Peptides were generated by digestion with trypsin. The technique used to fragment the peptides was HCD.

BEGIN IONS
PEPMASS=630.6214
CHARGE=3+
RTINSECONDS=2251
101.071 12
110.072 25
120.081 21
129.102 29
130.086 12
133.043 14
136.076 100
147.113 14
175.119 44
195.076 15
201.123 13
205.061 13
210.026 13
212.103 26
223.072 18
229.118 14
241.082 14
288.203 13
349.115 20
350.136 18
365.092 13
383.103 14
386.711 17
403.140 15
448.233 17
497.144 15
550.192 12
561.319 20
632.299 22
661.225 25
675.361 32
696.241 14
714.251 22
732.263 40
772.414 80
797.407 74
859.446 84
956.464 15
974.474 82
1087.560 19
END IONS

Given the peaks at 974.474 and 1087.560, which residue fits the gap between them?
That is a gap of 113.086, so it matches leucine or isoleucine (L/I) (residue mass 113.084).

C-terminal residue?
Arginine (R)

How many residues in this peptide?
The peptide is 17 residues long.

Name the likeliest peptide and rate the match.
[Acetyl]-ESC[Carbamidomethyl]GGQAAIDSPNLC[Carbamidomethyl]LR
Probability: 99%

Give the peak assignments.
175.119 = y1+; 288.203 = y2+; 448.233 = y3+; 561.319 = y4+; 675.361 = y5+; 772.414 = y6+; 386.711 = y6++; 859.446 = y7+; 974.474 = y8+; 1087.560 = y9+; 661.225 = b6+; 732.263 = b7+; 956.464 = y8-H2O+; 241.082 = b2-H2O+; 714.251 = b7-H2O+; 201.123 = internal ID-CO; 212.103 = internal PN; 229.118 = internal ID; 403.140 = internal C[Carbamidomethyl]GGQ; 101.071 = Imm-Q; 133.043 = Imm-C(cam)

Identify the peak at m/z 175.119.
The ion observed at m/z 175.119 is y1+. It represents the last residue (R), charge 1+.

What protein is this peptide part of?
Transmembrane protein 190 (TMEM190, Q8WZ59), residues 41 to 57.

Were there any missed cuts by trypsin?
None were missed.

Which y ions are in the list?
y1, y2, y3, y4, y5, y6, y7, y8 and y9.